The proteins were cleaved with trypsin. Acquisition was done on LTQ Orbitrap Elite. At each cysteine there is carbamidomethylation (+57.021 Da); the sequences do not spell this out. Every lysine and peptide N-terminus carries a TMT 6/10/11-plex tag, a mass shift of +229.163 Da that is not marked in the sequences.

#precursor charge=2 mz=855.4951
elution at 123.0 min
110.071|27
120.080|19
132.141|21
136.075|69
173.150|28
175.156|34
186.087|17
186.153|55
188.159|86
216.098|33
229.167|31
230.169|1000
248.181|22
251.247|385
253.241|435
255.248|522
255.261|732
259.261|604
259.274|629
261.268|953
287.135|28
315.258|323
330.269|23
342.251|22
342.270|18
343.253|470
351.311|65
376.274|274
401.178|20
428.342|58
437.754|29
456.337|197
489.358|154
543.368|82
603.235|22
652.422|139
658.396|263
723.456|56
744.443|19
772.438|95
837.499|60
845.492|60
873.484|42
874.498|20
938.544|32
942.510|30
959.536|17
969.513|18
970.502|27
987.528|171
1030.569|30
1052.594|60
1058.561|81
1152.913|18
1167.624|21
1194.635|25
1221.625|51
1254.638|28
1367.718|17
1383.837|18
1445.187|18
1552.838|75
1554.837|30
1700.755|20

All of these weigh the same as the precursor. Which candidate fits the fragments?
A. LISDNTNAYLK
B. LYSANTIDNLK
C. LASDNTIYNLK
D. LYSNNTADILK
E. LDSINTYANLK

Pick A, LISDNTNAYLK.

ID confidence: confident
What each peak is:
mz,ion
230.17,tag ion
343.25,b1
315.26,a1
376.27,y1
658.40,b4
456.34,b2
987.53,b7
489.36,y2
652.42,y3
772.44,b5
543.37,b3
1058.56,b8
136.08,immonium Y
837.50,y5
1052.59,y7
845.49,a6
428.34,a2
723.46,y4
1221.63,b9
873.48,b6
938.54,y6
1030.57,a8
287.14,int. TNA
1254.64,y9
970.50,b7-NH3
1167.62,y8
401.18,int. NTNA
744.44,a5
969.51,b7-H2O
959.54,a7